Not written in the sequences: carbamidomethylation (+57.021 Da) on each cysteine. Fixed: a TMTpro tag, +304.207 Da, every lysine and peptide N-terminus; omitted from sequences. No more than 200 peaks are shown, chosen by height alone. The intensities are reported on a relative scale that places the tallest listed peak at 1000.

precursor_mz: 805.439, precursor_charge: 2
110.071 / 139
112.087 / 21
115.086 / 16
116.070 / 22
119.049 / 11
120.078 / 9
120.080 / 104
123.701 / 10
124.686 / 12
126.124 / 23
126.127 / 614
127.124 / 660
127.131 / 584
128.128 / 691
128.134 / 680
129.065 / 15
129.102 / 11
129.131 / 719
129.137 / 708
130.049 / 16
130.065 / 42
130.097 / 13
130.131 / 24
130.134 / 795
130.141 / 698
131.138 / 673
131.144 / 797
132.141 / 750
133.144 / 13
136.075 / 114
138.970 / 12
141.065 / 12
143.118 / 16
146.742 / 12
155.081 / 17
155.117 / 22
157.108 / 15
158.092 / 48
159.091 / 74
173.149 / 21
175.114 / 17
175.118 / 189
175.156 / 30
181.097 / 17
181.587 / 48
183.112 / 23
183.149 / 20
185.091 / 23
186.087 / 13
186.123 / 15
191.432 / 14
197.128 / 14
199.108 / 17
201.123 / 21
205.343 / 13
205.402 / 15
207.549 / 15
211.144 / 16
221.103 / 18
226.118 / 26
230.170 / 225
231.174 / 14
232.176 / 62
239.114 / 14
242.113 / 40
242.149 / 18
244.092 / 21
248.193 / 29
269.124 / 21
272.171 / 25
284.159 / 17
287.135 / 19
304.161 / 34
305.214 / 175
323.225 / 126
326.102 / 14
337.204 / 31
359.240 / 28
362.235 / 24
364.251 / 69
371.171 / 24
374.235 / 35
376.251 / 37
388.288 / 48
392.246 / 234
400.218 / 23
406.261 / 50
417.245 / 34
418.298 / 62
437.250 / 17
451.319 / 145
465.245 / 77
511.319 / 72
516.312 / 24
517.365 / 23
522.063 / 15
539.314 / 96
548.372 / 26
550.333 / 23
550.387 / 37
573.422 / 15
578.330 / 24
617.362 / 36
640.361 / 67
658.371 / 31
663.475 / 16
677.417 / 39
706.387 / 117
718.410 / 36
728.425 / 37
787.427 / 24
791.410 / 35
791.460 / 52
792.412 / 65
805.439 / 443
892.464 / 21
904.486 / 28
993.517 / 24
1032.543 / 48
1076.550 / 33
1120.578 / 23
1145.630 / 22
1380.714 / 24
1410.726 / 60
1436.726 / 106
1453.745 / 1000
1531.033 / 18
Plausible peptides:
  CLQWTTVIER, probability 99%
Modified residues: only the fixed ones; Molecular formula: C65[13C]7H117N17[15N]2O20S; Calculated monoisotopic mass: 1608.8619 Da; Bonds covered: 9 of 9; Precursor neutral mass: 1608.863 Da
Explained peaks: 175.118 [y1], 304.161 [y2], 417.245 [y3], 516.312 [y4], 617.362 [y5], 718.410 [y6], 904.486 [y7], 1032.543 [y8], 1145.630 [y9], 465.245 [b1], 578.330 [b2], 706.387 [b3], 892.464 [b4], 993.517 [b5], 157.108 [y1-H2O], 158.092 [y1-NH3], 287.135 [y2-NH3], 400.218 [y3-NH3], 1076.550 [b6-H2O], 437.250 [a1], 550.333 [a2], 805.439 [precursor++], 112.087 [R-NH3 immonium], 159.091 [W immonium], 305.214 [intact tag], 126.124 [reporter ion], 126.127 [reporter ion], 127.124 [reporter ion], 127.131 [reporter ion], 128.128 [reporter ion], 128.134 [reporter ion], 129.131 [reporter ion], 129.137 [reporter ion], 130.131 [reporter ion], 130.134 [reporter ion], 130.141 [reporter ion], 131.138 [reporter ion], 131.144 [reporter ion], 132.141 [reporter ion], 133.144 [reporter ion]

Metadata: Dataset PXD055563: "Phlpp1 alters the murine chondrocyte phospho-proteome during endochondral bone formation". Sample: Mus musculus. Experimental condition: material: chondrocytes; extract: total protein (unenriched); fraction: 09. Digestion protease: trypsin. Instrument = Orbitrap Fusion Lumos.